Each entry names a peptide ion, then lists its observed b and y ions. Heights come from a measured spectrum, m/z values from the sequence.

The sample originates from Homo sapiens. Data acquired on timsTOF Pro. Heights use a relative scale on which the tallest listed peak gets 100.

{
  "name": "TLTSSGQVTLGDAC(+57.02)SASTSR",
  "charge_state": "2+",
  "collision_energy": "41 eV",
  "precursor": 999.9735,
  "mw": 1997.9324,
  "peakList": [[774.399, 100, "b8"], [1011.416, 66, "y10"], [988.531, 65, "b10"], [1452.675, 56, "y14"], [954.395, 54, "y9"], [1324.616, 52, "y13"], [875.447, 51, "b9"], [675.331, 44, "b7"], [839.368, 41, "y8"], [1225.548, 38, "y12"], [521.268, 37, "y5"], [1124.500, 23, "y11"], [768.331, 20, "y7"], [490.251, 16, "b5"], [1231.616, 11, "b13"], [1045.552, 6, "b11"]]
}

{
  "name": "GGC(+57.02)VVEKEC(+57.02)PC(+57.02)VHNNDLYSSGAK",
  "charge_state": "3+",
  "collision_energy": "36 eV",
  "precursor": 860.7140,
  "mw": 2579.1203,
  "peakList": [[861.372, 100, "y15^2"], [603.281, 36, "y11^2"], [1054.462, 27, "y18^2"], [725.383, 24, "y7"], [1019.428, 17, "b9"], [1103.996, 16, "y19^2"], [984.922, 15, "b17^2"], [275.081, 15, "b3"], [602.260, 14, "b6"], [781.357, 13, "y14^2"], [813.845, 13, "b14^2"], [730.355, 11, "b7"], [473.218, 10, "b5"], [859.398, 7, "b8"]]
}

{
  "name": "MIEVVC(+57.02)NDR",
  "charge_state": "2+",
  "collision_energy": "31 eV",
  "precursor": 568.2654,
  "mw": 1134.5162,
  "peakList": [[564.219, 100, "y4"], [891.399, 70, "y7"], [663.288, 56, "y5"], [846.385, 43, "b7"], [1004.483, 34, "y8"], [374.174, 32, "b3"], [762.356, 30, "y6"]]
}

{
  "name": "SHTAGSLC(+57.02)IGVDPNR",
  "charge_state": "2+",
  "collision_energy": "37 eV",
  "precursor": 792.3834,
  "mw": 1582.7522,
  "peakList": [[386.215, 100, "y3"], [541.237, 32, "b6"], [397.183, 29, "b4"], [1496.727, 25, "y14"], [654.321, 23, "b7"], [1198.552, 21, "b12"], [326.146, 20, "b3"], [501.242, 20, "y4"], [225.098, 19, "b2"], [1258.621, 18, "y12"], [600.310, 17, "y5"], [1083.525, 17, "b11"], [657.331, 15, "y6"], [984.457, 14, "b10"], [927.435, 14, "b9"], [1043.530, 14, "y9"], [930.446, 12, "y8"], [814.351, 12, "b8"], [1187.584, 10, "y11"], [1295.605, 10, "b13"], [1359.669, 8, "y13"], [770.416, 5, "y7"], [1130.562, 4, "y10"]]
}

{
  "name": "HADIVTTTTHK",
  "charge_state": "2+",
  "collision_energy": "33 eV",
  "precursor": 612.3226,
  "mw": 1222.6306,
  "peakList": [[324.130, 100, "b3"], [688.362, 97, "y6"], [486.267, 62, "y4"], [787.431, 59, "y7"], [1015.542, 56, "y9"], [284.172, 44, "y2"], [940.473, 43, "b9"], [1086.579, 41, "y10"], [900.515, 17, "y8"], [1077.532, 17, "b10"], [437.214, 7, "b4"]]
}

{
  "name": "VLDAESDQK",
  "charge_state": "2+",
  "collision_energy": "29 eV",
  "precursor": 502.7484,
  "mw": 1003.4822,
  "peakList": [[792.337, 100, "y7"], [399.224, 53, "b4"], [730.325, 43, "b7"], [528.266, 29, "b5"], [905.421, 21, "y8"], [275.171, 21, "y2"]]
}